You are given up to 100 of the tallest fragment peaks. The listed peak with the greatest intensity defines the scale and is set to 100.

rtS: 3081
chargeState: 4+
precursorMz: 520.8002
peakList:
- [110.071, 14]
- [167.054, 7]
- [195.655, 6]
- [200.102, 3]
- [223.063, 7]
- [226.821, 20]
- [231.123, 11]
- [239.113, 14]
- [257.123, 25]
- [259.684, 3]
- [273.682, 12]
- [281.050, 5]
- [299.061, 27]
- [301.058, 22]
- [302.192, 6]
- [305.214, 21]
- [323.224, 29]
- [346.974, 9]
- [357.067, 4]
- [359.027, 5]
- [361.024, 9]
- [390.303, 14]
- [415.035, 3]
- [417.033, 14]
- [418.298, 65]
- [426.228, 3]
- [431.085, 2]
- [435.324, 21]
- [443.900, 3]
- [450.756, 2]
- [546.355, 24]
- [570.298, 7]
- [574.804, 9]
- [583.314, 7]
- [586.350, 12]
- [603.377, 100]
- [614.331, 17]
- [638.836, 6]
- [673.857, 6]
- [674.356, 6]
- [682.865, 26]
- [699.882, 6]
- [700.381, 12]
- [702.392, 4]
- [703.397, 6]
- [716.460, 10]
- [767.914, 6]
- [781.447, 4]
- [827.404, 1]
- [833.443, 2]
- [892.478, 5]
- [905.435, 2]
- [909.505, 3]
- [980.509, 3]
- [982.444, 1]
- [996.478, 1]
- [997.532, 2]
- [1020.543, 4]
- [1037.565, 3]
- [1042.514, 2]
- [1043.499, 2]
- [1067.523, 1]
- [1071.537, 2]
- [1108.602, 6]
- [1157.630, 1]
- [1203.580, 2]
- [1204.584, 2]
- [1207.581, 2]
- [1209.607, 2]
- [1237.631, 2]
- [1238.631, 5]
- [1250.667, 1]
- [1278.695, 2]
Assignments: 110.071 [imm H], 200.102 [AQ internal], 239.113 [y(2)-H2O], 257.123 [y(2)], 305.214 [tag ion], 390.303 [a(1)], 418.298 [b(1)], 546.355 [b(2)], 574.804 [y(7)-NH3 2+], 583.314 [y(7) 2+], 586.350 [b(3)-NH3], 603.377 [b(3)], 638.836 [y(8)-NH3 2+], 673.857 [y(9)-H2O 2+], 674.356 [y(9)-NH3 2+], 682.865 [y(9) 2+], 716.460 [b(4)], 767.914 [y(11) 2+], 781.447 [NSFK[TMTpro] internal], 1020.543 [y(6)-NH3], 1037.565 [y(6)]
Candidate: [TMTpro]-LQGIAQQNSFK[TMTpro]HT (confidence 0.99)
Molecular formula: C80[13C]14H152N22[15N]4O26
Bonds covered: 7 of 12
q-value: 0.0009
Precursor neutral mass: 2079.172 Da

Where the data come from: Proteins were subjected to digestion with trypsin. The mass spectrometer was Orbitrap Fusion Lumos.